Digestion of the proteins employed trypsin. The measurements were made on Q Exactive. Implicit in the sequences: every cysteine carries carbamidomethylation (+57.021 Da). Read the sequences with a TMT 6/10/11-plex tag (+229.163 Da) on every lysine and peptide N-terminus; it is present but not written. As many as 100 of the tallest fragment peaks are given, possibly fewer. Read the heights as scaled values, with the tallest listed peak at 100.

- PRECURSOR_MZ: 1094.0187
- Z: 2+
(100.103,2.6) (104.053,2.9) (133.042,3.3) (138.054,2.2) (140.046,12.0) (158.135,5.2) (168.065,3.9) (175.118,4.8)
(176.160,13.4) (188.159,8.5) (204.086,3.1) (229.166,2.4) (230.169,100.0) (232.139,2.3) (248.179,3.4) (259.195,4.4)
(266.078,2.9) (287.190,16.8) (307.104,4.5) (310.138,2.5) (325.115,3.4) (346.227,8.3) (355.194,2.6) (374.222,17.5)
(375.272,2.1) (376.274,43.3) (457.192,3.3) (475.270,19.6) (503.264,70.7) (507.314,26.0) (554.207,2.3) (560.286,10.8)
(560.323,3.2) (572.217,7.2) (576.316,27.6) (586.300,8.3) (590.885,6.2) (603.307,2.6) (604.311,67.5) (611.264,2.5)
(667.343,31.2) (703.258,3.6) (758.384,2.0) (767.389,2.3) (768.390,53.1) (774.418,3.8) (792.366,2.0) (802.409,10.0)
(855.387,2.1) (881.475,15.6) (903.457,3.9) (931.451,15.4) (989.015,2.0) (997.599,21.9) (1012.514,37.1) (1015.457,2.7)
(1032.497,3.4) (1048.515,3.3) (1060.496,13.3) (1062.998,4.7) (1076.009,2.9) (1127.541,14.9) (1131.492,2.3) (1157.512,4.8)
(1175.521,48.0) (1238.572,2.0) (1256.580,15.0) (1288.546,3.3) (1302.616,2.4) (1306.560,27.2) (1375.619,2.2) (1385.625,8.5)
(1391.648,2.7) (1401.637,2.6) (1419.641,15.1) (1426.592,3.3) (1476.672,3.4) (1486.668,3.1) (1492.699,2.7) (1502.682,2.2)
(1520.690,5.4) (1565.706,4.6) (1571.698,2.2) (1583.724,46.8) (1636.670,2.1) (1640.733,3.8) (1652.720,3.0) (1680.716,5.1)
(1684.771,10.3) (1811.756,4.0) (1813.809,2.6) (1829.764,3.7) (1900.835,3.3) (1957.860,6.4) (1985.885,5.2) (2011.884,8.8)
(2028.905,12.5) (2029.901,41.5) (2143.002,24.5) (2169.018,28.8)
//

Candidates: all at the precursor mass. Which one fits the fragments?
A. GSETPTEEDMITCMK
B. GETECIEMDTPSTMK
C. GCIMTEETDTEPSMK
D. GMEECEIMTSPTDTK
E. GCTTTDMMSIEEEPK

Selected: A, GSETPTEEDMITCMK.

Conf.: confident
Assigned peaks: tag ion at 230.169; b3 at 503.264; b4 at 604.311; y4 at 768.390; b9 at 1175.521; y11 at 1583.724; y1 at 376.274; y6 at 1012.514; y3 at 667.343; a4 at 576.316; b10 at 1306.560; y2 at 507.314; a3 at 475.270; b2 at 374.222; b1 at 287.190; y5 at 881.475; b7 at 931.451; b11 at 1419.641; y8 at 1256.580; y7 at 1127.541; b8 at 1060.496; y12 at 1684.771; b6 at 802.409; y9 at 1385.625; a2 at 346.227; b4-H2O at 586.300; internal-PTEED at 572.217; b12 at 1520.690; b13 at 1680.716; b9-H2O at 1157.512; y11-H2O at 1565.706; a1 at 259.195; b14 at 1811.756; a7 at 903.457; a6 at 774.418; internal-PTEEDM at 703.258; a8 at 1032.497; b10-H2O at 1288.546; internal-PTEE at 457.192; imm(C(cam)) at 133.042; y14 at 1900.835; y10 at 1486.668; a13 at 1652.720; imm(M) at 104.053; a11 at 1391.648; a12 at 1492.699; y13 at 1813.809; b11-H2O at 1401.637; b12-H2O at 1502.682; y8-H2O at 1238.572; y11++ at 792.366